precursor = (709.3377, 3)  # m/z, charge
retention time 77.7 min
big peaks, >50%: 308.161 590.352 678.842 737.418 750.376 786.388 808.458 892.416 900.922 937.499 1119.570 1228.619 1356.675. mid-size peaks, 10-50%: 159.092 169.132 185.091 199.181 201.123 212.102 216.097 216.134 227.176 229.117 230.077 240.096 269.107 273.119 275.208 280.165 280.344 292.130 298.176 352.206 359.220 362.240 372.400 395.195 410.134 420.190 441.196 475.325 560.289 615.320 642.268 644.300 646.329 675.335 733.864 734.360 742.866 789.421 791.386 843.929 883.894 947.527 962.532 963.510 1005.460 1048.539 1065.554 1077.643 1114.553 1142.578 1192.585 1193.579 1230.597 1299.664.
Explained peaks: 275.208 (y2+ +KK); 362.240 (y3+ +S); 475.325 (y4+ +I); 590.352 (y5+ +D); 737.418 (y6+ +F); 808.458 (y7+ +A); 937.499 (y8+ +E); 1065.554 (y9+ +Q); 1228.619 (y10+ +Y); 1299.664 (y11+ +A); 1356.675 (y12+ +G); 678.842 (y12++); 742.866 (y13++ +Q); 786.388 (y14++ +S); 900.922 (y16++ +DN); 441.196 (b4+); 642.268 (b6+ +NS); 1048.539 (y9-NH3+); 733.864 (y13-H2O++); 734.360 (y13-NH3++); 892.416 (y16-NH3++); 308.161 (b3-H2O+); 185.091 (a2+); 298.176 (a3+); 201.123 (internal IS); 216.097 (internal SQ); 216.134 (internal SK); 229.117 (internal ID); 230.077 (internal DN); 273.119 (internal SQG); 292.130 (internal YQ); 420.190 (internal QGAY)
Candidate sequences: {"[Gln->pyro-Glu]-QTIDNSQGAYQEAFDISKK": "99%"}
Chemical formula: C92H140N24O34; Calculated monoisotopic mass: 2124.9964 Da; Error: -2.4 ppm; Explained intensity: 62%; Bonds covered: 15 of 18; Source protein: 14-3-3 protein theta (YWHAQ, P27348); Residues: 140-158; Order not shown by the fragments: Q1-I3

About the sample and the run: Sample: Homo sapiens. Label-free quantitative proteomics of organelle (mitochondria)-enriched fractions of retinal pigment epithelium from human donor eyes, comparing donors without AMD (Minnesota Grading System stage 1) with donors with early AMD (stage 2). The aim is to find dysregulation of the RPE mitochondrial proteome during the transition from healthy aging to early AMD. Sample conditions: material: retinal pigment epithelium, organelle-enriched fraction; clinical group: early AMD (Minnesota Grading System stage 2). Digestion protease: trypsin. Measurements were performed with Orbitrap Fusion Lumos as the instrument.